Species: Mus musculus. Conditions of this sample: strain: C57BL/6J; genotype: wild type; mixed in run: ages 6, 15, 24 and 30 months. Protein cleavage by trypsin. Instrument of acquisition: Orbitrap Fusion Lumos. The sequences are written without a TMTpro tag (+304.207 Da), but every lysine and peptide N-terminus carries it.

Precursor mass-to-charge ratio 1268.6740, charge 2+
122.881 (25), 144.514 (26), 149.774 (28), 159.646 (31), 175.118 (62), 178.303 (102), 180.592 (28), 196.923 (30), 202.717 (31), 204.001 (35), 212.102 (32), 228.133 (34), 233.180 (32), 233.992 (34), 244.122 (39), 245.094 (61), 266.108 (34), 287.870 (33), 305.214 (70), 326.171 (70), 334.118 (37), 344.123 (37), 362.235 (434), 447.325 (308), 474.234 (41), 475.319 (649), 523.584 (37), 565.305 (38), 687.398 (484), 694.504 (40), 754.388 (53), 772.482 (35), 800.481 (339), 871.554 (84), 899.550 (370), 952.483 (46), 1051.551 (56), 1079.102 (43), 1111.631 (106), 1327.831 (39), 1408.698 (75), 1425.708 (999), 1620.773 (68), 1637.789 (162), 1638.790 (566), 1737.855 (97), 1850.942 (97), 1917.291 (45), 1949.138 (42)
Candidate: GLPDLVPDPNYVQASTYVQR
P(correct): 99%
Could also be: none
PTMs: only the fixed ones; Matched intensity: 72%; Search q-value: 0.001; Source protein: Lysyl oxidase homolog 1 (Loxl1, P97873); Protein positions: 401-420; Species: Mus musculus; Observed mass: 2535.333 Da; Order not shown by the fragments: P3-D4, P7-D8, P9-Y11, Q13-T16, Y17-Q19
Annotated peaks:
175.118  y1
212.102  internal PN
228.133  internal VQ
305.214  intact tag
326.171  internal LPD
362.235  b1
447.325  a2
474.234  internal PNYV
475.319  b2
565.305  y4
687.398  b4
772.482  a5
800.481  b5
871.554  a6
899.550  b6
952.483  y8
1051.551  y9
1111.631  b8
1425.708  y12
1620.773  y14-NH3
1637.789  y14